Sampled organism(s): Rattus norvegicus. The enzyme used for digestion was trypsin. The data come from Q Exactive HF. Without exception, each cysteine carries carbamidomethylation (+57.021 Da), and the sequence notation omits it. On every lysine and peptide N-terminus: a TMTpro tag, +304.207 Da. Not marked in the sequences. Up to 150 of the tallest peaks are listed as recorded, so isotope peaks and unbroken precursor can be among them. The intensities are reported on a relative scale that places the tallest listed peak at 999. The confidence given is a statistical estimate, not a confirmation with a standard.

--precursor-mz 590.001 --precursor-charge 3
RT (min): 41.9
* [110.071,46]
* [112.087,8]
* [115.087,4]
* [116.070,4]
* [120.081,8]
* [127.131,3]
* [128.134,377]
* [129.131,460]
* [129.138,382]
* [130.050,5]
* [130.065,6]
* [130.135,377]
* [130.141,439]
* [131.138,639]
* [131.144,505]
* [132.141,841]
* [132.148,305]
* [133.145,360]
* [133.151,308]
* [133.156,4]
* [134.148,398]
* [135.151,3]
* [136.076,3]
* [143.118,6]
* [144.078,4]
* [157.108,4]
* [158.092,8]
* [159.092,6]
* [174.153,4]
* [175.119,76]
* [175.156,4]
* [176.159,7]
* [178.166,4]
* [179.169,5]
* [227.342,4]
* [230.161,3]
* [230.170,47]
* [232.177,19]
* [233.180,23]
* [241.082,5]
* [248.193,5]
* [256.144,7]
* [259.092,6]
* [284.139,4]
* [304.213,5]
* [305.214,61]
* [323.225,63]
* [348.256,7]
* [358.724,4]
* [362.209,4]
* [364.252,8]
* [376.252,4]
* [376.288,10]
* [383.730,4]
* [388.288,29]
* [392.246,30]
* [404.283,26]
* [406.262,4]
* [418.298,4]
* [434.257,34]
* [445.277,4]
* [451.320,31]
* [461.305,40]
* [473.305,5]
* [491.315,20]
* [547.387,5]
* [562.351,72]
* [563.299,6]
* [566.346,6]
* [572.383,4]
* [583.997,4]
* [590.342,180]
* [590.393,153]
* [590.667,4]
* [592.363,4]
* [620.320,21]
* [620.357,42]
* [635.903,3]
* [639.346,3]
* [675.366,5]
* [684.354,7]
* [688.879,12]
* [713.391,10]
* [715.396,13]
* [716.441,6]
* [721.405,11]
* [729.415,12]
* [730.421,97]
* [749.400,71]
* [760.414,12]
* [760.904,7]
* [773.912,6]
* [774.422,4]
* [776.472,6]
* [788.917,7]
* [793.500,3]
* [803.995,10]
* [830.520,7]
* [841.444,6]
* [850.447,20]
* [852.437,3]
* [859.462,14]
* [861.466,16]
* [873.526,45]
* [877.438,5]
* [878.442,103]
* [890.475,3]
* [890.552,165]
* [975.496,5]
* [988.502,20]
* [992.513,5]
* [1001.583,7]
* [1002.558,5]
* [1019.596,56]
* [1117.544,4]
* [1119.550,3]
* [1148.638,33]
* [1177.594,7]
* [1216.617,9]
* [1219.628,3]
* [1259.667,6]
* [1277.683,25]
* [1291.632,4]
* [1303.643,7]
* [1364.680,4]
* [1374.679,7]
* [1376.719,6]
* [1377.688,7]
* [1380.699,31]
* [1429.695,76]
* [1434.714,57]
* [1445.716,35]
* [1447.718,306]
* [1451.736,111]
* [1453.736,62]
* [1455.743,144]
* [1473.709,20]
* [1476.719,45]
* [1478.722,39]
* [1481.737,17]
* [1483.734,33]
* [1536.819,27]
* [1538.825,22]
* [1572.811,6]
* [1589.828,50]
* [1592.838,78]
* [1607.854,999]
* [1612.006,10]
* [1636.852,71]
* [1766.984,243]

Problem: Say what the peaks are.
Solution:
y1 175.119
y2++ 304.213
y3 793.500
y4 890.552
y5 1019.596
y6 1148.638
y7 1277.683
y7++ 639.346
y8++ 688.879
b1 392.246
b2 491.315
b3 620.357
b4 749.400
b5 878.442
b6 975.496
y1-H2O 157.108
y1-NH3 158.092
y3-NH3 776.472
y4-NH3 873.526
y5-H2O 1001.583
y7-H2O 1259.667
b2-H2O 473.305
a1 364.252
a3 592.363
a4 721.405
a5 850.447
precursor-H2O+++ 583.997
imm R-NH3 112.087
imm W 159.092
intact tag 305.214
reporter ion 127.131
reporter ion 128.134
reporter ion 129.131
reporter ion 129.138
reporter ion 130.135
reporter ion 130.141
reporter ion 131.138
reporter ion 131.144
reporter ion 132.141
reporter ion 132.148
reporter ion 133.145
reporter ion 133.151
reporter ion 133.156
reporter ion 134.148
reporter ion 135.151

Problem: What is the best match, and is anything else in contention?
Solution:
#1 SVEEEPWKR, firm